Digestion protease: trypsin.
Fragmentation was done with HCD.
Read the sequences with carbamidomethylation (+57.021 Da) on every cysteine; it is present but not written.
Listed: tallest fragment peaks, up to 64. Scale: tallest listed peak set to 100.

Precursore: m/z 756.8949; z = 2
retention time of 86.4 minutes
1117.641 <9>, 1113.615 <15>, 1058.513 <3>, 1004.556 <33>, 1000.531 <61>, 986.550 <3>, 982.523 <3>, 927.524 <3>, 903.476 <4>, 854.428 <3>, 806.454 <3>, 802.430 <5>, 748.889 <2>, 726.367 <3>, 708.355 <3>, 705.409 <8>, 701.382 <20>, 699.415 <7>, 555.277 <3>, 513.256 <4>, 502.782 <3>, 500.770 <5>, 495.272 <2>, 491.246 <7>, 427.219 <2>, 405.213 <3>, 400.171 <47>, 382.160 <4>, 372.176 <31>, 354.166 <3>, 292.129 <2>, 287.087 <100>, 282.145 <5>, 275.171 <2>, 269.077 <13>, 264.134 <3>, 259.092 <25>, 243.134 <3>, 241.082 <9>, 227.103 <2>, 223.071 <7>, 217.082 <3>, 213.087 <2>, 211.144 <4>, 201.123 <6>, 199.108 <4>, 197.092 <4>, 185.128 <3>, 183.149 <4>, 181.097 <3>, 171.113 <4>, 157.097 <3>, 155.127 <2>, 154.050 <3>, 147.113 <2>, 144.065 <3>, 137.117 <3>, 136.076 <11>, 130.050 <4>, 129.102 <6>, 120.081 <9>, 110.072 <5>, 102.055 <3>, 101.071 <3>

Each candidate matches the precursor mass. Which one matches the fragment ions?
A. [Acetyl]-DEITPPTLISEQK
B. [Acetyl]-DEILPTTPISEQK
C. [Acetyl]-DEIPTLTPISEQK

B
b and y ions matched: 6 for A, 12 for B and 8 for C.

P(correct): 0.99
Matched peaks: 101.07: immonium Q, 102.06: immonium E, 129.10: y1-18, 130.05: a1, 147.11: y1, 171.11: int(PT-28), 181.10: int(PT-18), 183.15: int(LP-28), 199.11: int(PT), 201.12: int(IS), 211.14: int(LP), 217.08: int(SE), 243.13: int(EI), 259.09: a2, 269.08: b2-18, 275.17: y2, 287.09: b2, 372.18: a3, 382.16: b3-18, 400.17: b3, 427.22: int(PISE), 491.25: y4, 500.77: y9^2+, 513.26: b4, 555.28: int(PISEQ), 701.38: y6, 802.43: y7, 903.48: y8, 982.52: y9-18, 1000.53: y9, 1113.62: y10